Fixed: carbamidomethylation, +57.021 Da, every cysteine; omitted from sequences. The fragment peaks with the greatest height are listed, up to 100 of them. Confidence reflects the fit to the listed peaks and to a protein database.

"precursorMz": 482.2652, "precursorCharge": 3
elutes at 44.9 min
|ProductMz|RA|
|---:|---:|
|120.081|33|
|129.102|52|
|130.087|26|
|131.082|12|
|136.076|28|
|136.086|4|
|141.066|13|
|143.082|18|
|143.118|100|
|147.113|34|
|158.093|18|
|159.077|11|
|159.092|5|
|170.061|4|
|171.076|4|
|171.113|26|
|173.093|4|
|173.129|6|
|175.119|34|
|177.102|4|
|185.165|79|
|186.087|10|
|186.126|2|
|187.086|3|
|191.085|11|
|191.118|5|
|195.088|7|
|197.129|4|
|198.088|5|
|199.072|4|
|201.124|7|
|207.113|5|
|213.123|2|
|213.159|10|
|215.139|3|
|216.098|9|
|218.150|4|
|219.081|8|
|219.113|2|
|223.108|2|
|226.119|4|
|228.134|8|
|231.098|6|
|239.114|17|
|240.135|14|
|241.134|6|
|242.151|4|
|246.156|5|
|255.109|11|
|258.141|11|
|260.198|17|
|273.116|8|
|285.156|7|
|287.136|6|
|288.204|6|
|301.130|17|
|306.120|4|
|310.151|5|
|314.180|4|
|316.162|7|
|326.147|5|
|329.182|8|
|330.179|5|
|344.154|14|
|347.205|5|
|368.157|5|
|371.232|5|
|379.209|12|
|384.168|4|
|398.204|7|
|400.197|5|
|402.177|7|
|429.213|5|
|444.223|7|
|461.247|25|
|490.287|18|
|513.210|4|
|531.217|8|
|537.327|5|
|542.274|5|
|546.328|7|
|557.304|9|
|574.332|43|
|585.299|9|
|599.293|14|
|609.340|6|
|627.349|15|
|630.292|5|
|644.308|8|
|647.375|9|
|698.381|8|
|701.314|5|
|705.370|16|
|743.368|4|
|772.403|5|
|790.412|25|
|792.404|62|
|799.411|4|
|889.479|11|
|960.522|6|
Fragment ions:
147.113	y1
260.198	y2
490.287	y4
627.349	y5
314.180	y5++
790.412	y6
889.479	y7
960.522	y8
213.159	b2
371.232	b4
129.102	y1-H2O
130.087	y1-NH3
609.340	y5-H2O
772.403	y6-H2O
185.165	a2
285.156	int NAV
287.136	int TNA
368.157	int HTE
384.168	int YHT-H2O
400.197	int VYH
402.177	int YHT
136.076	Imm-Y
Peptide call: VIGTNAVYHTELK
Match probability: 99%
Competing matches: none
PTMs: none | Molecular formula: C65H105N17O20 | Calculated mass: 1443.7722 Da | Error: +1.1 ppm | Organism: Treponema denticola | Neutral mass: 1443.774 Da | Residues the ladder does not order: V1-I2, G3-T4, T10-E11
Apparently also in the isolation window: THAFEDM[Oxidation]GYGFR, 3+, precursor 482.88. Ions: y1 175.119, b2 239.114, b3 310.151, y3 379.209, y4 542.274, y5 599.293

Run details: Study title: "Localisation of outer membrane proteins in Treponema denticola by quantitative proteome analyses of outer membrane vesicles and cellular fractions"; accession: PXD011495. Organism(s): Treponema denticola ATCC 35405. Sample conditions: strain: ATCC 35405. The peptides result from digestion with trypsin. Which instrument and fragmentation? Q Exactive and HCD.